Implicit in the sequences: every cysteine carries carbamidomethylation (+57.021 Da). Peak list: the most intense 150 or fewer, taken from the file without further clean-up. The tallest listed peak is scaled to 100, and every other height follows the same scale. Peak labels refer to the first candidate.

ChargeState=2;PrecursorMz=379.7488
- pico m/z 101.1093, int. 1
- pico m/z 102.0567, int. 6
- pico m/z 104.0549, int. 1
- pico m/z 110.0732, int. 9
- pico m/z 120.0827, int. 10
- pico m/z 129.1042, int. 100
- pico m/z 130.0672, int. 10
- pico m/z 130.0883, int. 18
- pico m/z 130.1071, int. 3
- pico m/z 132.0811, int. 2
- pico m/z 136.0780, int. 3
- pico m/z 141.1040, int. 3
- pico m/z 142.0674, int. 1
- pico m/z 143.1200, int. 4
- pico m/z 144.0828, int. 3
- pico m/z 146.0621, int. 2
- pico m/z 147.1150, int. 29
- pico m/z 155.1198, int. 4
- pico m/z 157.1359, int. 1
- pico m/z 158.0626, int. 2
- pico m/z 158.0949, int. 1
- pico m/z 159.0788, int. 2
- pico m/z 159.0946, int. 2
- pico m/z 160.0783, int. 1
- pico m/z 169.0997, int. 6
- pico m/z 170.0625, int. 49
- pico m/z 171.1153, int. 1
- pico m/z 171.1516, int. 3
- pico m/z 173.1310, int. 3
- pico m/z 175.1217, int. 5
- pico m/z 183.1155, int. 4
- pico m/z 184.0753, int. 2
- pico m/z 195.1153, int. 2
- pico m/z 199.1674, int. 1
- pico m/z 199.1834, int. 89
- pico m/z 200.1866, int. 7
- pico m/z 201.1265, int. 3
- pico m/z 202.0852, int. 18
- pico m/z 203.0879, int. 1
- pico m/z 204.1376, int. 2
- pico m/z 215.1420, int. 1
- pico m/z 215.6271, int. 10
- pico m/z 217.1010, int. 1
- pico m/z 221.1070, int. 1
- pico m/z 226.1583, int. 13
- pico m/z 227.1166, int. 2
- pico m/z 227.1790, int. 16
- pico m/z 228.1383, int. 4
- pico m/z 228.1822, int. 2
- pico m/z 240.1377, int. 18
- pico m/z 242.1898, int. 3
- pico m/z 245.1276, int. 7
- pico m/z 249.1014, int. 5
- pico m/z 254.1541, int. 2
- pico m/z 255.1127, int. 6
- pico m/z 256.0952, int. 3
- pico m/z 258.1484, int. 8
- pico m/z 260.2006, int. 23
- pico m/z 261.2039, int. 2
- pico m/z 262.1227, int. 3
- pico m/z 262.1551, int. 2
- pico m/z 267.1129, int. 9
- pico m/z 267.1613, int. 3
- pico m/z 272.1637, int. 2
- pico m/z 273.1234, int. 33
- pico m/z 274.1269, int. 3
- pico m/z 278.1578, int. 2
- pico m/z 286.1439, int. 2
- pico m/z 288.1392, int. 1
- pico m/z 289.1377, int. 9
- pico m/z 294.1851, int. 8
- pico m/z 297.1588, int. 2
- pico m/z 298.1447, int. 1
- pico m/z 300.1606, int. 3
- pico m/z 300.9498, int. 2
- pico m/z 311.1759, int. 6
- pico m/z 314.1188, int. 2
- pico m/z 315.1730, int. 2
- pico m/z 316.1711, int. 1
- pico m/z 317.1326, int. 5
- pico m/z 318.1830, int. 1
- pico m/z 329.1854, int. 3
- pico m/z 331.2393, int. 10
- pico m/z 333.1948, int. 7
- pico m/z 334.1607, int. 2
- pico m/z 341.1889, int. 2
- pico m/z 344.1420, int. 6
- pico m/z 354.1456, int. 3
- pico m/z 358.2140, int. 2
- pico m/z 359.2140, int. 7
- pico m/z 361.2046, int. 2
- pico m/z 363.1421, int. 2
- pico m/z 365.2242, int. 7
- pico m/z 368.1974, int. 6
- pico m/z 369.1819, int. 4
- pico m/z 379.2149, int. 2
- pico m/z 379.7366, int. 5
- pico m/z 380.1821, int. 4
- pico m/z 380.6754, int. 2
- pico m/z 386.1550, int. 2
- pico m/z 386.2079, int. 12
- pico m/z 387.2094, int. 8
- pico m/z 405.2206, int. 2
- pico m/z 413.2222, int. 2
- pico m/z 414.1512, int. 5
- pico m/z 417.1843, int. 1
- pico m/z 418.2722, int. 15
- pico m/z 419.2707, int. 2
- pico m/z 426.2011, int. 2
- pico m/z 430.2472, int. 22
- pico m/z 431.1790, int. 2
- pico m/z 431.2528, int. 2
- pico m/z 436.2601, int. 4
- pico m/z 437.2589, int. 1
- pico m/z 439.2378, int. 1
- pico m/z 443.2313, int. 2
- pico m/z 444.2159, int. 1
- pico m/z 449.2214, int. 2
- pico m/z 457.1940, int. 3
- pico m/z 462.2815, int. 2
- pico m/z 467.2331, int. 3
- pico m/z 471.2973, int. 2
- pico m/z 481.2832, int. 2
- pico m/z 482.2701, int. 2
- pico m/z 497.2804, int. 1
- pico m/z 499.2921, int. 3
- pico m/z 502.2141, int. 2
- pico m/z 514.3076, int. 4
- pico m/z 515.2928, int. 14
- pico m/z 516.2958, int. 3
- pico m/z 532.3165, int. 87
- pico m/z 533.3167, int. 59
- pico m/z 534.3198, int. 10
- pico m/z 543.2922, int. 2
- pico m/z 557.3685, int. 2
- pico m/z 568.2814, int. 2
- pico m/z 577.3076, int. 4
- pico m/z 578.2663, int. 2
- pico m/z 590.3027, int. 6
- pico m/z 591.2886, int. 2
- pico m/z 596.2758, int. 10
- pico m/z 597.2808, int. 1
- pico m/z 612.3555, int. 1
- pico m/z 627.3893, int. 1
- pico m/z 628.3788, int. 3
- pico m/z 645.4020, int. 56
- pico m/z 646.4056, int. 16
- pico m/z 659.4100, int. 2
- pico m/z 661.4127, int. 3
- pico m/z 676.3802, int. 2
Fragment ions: 129.1042 -> y1-H2O, 199.1834 -> a2, 532.3165 -> y5, 533.3167 -> y5 isotope, 645.4020 -> y6, 273.1234 -> int. NSA, 147.1150 -> y1, 260.2006 -> y2, 130.0883 -> y1-NH3, 227.1790 -> b2, 646.4056 -> y6 isotope, 418.2722 -> y4, 515.2928 -> y5-NH3, 386.2079 -> int. LNSA, 534.3198 -> y5 2nd isotope, 331.2393 -> y3, 258.1484 -> y5-NH3(2+), 200.1866 -> a2 isotope, 255.1127 -> int. NSA-H2O, 514.3076 -> y5-H2O, 242.1898 -> y2-H2O, 516.2958 -> y5-NH3 isotope, 274.1269 -> int. NSA isotope, 130.1071 -> y1-H2O isotope, 628.3788 -> y6-NH3, 201.1265 -> y4-NH3(2+), 499.2921 -> b5, 315.1730 -> int. LNS, 272.1637 -> int. SAL, 297.1588 -> int. LNS-H2O, 254.1541 -> int. SAL-H2O, 471.2973 -> a5, 261.2039 -> y2 isotope, 482.2701 -> b5-NH3, 228.1822 -> b2 isotope, 481.2832 -> b5-H2O, 101.1093 -> immonium K, 627.3893 -> y6-H2O
What it could be:
1. LLNSALK	high
Mods: none | Elemental formula: C34H63N9O10 | Precursor error: +17.5 ppm | Explained intensity: 58% | Bonds covered: 6 of 6 | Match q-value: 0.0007 | Source protein: Protein translocase subunit SecY (secY, A0A2R7ZTZ3) | Residues: 4-10 | Precursor neutral mass: 757.483 Da | Order not fixed by the main ion series: none

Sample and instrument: Recorded for this sample: material: bacterial cells; medium: meat simulation medium; time: exponential growth phase. For digestion, trypsin was used. Fragmentation was carried out by HCD, with Q Exactive HF-X as the instrument.